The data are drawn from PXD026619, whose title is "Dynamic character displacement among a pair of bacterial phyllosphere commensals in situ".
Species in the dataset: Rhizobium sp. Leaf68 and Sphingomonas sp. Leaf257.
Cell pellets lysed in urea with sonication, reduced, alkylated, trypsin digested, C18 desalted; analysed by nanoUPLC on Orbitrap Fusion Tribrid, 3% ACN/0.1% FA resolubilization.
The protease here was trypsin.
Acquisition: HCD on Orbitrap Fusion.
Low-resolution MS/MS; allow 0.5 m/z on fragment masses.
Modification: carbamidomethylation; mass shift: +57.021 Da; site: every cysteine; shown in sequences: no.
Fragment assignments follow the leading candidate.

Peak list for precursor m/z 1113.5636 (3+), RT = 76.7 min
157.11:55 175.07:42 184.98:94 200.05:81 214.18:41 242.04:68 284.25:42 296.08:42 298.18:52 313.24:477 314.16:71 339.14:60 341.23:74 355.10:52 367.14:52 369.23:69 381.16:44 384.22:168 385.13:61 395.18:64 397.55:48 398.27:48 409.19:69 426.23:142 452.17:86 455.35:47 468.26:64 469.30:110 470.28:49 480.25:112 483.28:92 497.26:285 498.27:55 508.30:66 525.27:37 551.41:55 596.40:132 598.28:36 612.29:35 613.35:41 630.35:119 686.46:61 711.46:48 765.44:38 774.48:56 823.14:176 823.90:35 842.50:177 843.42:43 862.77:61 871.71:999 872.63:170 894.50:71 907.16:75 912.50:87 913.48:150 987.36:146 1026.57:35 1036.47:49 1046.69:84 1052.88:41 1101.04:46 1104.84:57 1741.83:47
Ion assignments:
y1: 175.07
y6: 630.35
y8: 842.50
y9: 913.48
y10: 1026.57
y15^2: 774.48
y16^2: 823.14
y17: 1741.83
y17^2: 871.71
y18^2: 907.16
y19^2: 987.36
y20^2: 1036.47
y21^2: 1101.04
b2: 184.98
b3: 313.24
b4: 426.23
b5: 497.26
b6: 596.40
b7: 711.46
b10: 912.50
y6-18: 612.29
y6-17: 613.35
b3-17: 296.08
b4-17: 409.19
b5-17: 480.25
b10-18: 894.50
a4: 398.27
a5: 469.30
b5 isotope: 498.27
y8 isotope: 843.42
Putative peptide: LAQLAVDGGSPEEVCAPPPVSHTIAPDAALAER
Confidence: 0.99
Calculated mass: 3337.6613 Da; Bond coverage: 19 of 32; Source protein: Xylulose kinase (xylB, A0ABU5LPA1); Position in protein: 430-462; Order not shown by the fragments: L1-A2, G8-S10, P11-E12, P19-T23, P26-D27, A28-E32